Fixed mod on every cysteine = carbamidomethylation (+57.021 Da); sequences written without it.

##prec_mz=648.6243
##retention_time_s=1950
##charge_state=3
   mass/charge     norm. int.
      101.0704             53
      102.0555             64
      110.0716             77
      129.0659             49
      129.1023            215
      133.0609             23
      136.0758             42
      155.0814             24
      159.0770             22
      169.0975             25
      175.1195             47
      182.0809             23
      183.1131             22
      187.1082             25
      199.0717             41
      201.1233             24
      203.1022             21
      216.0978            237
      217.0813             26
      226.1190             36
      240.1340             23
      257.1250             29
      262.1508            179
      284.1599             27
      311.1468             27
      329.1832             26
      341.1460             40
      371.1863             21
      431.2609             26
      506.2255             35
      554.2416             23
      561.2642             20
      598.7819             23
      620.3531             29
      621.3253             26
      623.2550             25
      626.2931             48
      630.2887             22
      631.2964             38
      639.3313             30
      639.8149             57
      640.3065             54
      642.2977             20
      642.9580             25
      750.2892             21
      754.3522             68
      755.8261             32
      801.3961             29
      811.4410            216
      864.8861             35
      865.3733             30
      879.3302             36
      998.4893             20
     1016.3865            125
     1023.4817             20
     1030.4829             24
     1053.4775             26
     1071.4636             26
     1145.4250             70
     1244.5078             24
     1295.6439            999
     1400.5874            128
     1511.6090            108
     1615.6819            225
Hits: {"TNLSQGVVEHEEDEDSR": 0.99}
Calculated mass: 1942.8504 Da | Error: +0.3 ppm
Fragment ions:
m/z 101.0704: imm. Q
m/z 102.0555: imm. E
m/z 110.0716: imm. H
m/z 175.1195: y1
m/z 199.0717: b2-17
m/z 216.0978: b2
m/z 262.1508: y2
m/z 329.1832: b3
m/z 506.2255: y4
m/z 642.9580: parent-17^3
m/z 750.2892: y6
m/z 755.8261: y13-18^2
m/z 864.8861: y15^2
m/z 879.3302: y7
m/z 1016.3865: y8
m/z 1145.4250: y9
m/z 1244.5078: y10
m/z 1400.5874: y12
m/z 1511.6090: y13-17
m/z 1615.6819: y14

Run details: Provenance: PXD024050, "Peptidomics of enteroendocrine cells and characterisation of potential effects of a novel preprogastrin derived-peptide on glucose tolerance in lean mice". The sample was obtained from Mus musculus. Peptidomics of mouse enteroendocrine cells (FACS-purified NeuroD1/YFP-positive cells), gastrointestinal tissue and primary intestinal culture supernatants to identify novel gut-derived peptides. Designs include regional comparison along the gut, basal versus forskolin/IBMX/glucose-stimulated secretion, and lean versus high fat diet-fed mice. Selected candidate peptides were then tested in vivo for effects on glucose tolerance. These peptides were analyzed without prior protease digestion. Spectra were acquired on Q Exactive.